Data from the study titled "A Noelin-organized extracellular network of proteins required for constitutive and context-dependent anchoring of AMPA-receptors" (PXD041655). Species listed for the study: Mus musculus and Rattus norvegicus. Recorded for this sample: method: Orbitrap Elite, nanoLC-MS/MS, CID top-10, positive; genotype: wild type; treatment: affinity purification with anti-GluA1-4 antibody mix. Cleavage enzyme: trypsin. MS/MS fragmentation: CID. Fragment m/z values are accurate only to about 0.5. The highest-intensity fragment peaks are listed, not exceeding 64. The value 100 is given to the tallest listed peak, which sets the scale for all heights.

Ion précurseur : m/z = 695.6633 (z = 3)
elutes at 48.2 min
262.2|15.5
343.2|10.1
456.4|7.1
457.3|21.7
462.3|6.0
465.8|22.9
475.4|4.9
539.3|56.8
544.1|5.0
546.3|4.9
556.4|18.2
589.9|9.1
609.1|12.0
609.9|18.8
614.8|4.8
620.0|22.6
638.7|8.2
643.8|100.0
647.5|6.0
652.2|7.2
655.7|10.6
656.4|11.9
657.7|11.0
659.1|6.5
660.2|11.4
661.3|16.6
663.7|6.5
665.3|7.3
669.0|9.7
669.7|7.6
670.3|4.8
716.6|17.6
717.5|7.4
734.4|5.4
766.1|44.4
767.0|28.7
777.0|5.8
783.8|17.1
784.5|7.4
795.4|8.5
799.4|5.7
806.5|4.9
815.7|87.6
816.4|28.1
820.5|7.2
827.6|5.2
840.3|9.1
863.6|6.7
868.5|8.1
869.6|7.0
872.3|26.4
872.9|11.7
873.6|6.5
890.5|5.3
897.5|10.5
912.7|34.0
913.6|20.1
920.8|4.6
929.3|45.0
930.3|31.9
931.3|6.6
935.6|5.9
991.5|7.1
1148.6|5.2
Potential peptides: {"DLNIVVHVQHYENM[Oxidation]DSR": "secure"}
Modified residues: oxidation on M14 | Calculated monoisotopic mass: 2083.9745 Da | Precursor error: -3.1 ppm | Intensity explained: 36% | Bond coverage: 9 of 16 | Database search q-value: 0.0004 | Taxon: Mus musculus | Order not fixed by the main ion series: D1-L2, H7-V8, Q9-H10, E12-D15, S16-R17
Fragment annotation:
| m/z | ion |
|---|---|
| 815.7 | y13^2+ |
| 929.3 | y15^2+ |
| 766.1 | y12^2+ |
| 912.7 | b15^2+ |
| 872.3 | y14^2+ or b8-18 |
| 465.8 | y7^2+ |
| 620.0 | y5-18 or y15^3+ |
| 716.6 | y11^2+ |
| 262.2 | y2 |
| 660.2 | b11^2+ |
| 343.2 | b3 |
| 638.7 | y10-18^2+ |
| 456.4 | b4 |
| 890.5 | b8 |